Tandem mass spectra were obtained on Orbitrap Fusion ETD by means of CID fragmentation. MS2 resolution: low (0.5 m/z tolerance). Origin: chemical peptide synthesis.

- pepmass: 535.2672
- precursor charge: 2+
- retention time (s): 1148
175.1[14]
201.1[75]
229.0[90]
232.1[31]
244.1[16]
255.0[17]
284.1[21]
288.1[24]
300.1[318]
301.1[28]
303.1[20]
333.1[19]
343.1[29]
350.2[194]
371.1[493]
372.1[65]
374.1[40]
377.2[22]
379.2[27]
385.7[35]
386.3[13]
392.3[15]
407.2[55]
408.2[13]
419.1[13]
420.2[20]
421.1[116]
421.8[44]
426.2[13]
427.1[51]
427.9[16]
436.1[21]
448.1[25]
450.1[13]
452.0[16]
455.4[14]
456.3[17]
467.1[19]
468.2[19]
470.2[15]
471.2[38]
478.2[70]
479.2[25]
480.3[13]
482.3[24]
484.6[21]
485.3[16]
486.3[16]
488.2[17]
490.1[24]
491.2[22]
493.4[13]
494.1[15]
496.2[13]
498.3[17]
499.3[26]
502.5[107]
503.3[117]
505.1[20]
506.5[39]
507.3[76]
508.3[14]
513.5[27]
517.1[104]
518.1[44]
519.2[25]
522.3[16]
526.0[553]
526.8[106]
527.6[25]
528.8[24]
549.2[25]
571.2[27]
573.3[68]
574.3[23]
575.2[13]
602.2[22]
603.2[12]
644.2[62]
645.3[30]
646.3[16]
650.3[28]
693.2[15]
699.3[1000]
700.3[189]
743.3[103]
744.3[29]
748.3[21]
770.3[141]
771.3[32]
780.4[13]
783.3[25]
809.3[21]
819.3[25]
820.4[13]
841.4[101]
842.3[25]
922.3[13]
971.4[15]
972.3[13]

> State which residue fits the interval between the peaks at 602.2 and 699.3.
The difference is 97.1, which corresponds to proline (P), residue mass 97.1.

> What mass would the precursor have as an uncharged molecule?
1068.520 Da, i.e. (m/z − 1.00728) × 2.

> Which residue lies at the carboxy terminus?
R (arginine).

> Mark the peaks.
602.2: y5; 699.3: y6 +P; 350.2: y6 2+; 770.3: y7 +A; 385.7: y7 2+; 841.4: y8 +A; 421.1: y8 2+; 229.0: b2 +DL; 300.1: b3 +A; 371.1: b4 +A; 201.1: a2; 343.1: a4; 526.0: prec-H2O 2+; 372.1: b4 iso1; 700.3: y6 iso1; 771.3: y7 iso1; 842.3: y8 iso1

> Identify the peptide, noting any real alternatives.
#1 DLAAPPQSDR [secure, 99%]

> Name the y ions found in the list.
y5, y6, y7 and y8.

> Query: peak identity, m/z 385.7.
m/z 385.7 is y7 2+: the last 7 residues (APPQSDR), charge 2+.

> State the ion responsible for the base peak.
The signal at m/z 699.3 is annotated y6: the last 6 residues (PPQSDR), charge 1+.